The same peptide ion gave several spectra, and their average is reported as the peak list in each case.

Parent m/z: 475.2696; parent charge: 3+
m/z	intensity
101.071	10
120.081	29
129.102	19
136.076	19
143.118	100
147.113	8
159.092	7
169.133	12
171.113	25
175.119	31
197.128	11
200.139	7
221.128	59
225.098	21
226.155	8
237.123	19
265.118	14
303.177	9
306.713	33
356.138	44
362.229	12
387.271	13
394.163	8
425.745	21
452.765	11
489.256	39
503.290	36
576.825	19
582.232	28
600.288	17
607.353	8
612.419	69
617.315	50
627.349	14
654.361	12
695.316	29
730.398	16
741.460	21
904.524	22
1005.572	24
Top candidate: GLTFTYEPKVLR
Confidence: 0.99
Modifications: none | Protein match: Tryptophanase (tnaA, P0A853) | Organism: Escherichia coli
Interpreted peaks:
143.12 → a2
612.42 → y5
503.29 → y8++
306.71 → y5++
175.12 → y1
120.08 → Imm-F
171.11 → b2
1005.57 → y8
904.52 → y7
741.46 → y6
237.12 → int TY-CO
576.83 → y9++
136.08 → Imm-Y
265.12 → int TY
627.35 → y10++
387.27 → y3
362.23 → y6-H2O++
452.77 → y7++
394.16 → int TYE
226.16 → int PK

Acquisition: The sample was taken from Escherichia coli. Fragmented using HCD.